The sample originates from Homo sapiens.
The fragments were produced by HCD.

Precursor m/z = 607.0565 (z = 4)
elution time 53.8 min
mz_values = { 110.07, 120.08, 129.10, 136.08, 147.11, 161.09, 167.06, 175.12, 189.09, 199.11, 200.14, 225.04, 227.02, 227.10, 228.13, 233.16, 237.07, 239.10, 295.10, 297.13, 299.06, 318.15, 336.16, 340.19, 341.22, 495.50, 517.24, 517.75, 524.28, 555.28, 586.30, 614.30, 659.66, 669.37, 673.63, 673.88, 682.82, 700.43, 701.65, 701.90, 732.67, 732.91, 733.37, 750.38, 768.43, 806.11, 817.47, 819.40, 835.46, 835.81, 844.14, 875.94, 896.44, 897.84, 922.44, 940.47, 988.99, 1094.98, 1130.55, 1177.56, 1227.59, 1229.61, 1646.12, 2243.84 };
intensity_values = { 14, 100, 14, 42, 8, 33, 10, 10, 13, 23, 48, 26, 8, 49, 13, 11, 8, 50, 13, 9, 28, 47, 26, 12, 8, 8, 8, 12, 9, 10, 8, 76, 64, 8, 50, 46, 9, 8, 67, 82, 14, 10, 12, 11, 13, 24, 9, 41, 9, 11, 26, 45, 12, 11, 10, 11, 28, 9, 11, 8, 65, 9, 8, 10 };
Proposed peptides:
* TSFLPELSSVHPPHYFFTYR (confidence 99%)
Modifications: none | Molecular formula: C117H161N27O30 | Precursor mass error: +2.7 ppm | Share of listed intensity explained: 50% | Bond coverage: 14 of 19 | Organism: Homo sapiens
Peak assignments: 120.08 = immonium F, 614.30 = y9++, 1227.59 = y9, 659.66 = y16+++, 227.10 = int. PE, 318.15 = b3-H2O, 875.94 = y14++, 136.08 = immonium Y, 819.40 = y13++, 161.09 = a2, 988.99 = y16++, 336.16 = b3, 199.11 = int. PE-CO, 110.07 = immonium H, 189.09 = b2, 896.44 = y6, 340.19 = int. LPE, 733.37 = y5, 1130.55 = y8, 940.47 = y15++, 175.12 = y1, 682.82 = y10++, 517.24 = y7++, 586.30 = y4